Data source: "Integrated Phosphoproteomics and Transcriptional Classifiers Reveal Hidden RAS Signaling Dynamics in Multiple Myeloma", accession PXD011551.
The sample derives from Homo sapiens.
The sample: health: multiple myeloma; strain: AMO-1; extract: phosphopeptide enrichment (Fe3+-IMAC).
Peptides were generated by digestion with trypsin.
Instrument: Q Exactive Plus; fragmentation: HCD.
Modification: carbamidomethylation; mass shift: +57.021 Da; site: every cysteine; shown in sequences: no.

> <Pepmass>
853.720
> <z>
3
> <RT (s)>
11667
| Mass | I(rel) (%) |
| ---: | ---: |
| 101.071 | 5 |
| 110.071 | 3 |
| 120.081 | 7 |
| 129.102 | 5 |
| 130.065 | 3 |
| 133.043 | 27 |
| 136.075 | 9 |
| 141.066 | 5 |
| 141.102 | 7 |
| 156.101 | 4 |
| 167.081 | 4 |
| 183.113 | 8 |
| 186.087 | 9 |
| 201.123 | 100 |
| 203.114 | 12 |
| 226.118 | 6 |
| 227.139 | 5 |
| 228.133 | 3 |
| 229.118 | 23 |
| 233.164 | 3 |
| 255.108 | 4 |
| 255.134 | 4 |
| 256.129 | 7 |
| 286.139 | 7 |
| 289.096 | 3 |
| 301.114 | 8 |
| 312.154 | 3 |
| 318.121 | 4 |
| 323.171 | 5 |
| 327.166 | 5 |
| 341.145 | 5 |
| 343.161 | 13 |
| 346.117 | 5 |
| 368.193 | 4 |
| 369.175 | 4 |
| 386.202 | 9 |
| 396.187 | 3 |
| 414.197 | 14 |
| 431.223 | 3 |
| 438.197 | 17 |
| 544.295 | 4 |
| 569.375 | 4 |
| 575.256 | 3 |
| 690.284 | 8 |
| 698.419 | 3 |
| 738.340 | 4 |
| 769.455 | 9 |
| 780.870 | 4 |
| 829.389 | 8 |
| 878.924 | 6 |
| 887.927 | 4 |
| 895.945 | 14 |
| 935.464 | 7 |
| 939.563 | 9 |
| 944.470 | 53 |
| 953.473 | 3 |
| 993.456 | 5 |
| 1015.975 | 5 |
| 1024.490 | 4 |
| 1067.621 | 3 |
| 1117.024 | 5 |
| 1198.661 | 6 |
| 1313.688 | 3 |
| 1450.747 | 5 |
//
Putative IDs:
* DLGGACPPQDHDMQGLAERIS[Phospho]VL	98%
Modifications: phosphorylation on S21; Molecular formula: C103H168N31O39PS2; Monoisotopic mass: 2558.1295 Da; Bond coverage: 5 of 22; Source protein: Serine/threonine-protein kinase D2 (PRKD2, Q9BZL6); Position in protein: 856-878; Species: Homo sapiens; Precursor neutral mass: 2558.138 Da; Order not shown by the fragments: D1-L2, P7-L23
Annotation:
993.456 → y17++
229.118 → b2+ +DL
286.139 → b3+ +G
343.161 → b4+ +G
414.197 → b5+ +A
569.375 → y5-H3PO4+
698.419 → y6-H3PO4+
769.455 → y7-H3PO4+
939.563 → y9-H3PO4+
1067.621 → y10-H3PO4+
1198.661 → y11-H3PO4+
1313.688 → y12-H3PO4+
1450.747 → y13-H3PO4+
895.945 → y16-H3PO4++
944.470 → y17-H3PO4++
1024.490 → y18-H3PO4++
1117.024 → y21-H3PO4++
396.187 → b5-H2O+
201.123 → a2+
386.202 → a5+
186.087 → int QG
226.118 → int PQ
228.133 → int LGG
289.096 → int GAC
323.171 → int PPQ
341.145 → int PQD
346.117 → int GGAC
438.197 → int PPQD
575.256 → int PPQDH
690.284 → int PPQDHD
101.071 → imm. Q
110.071 → imm. H
133.043 → imm. C(cam)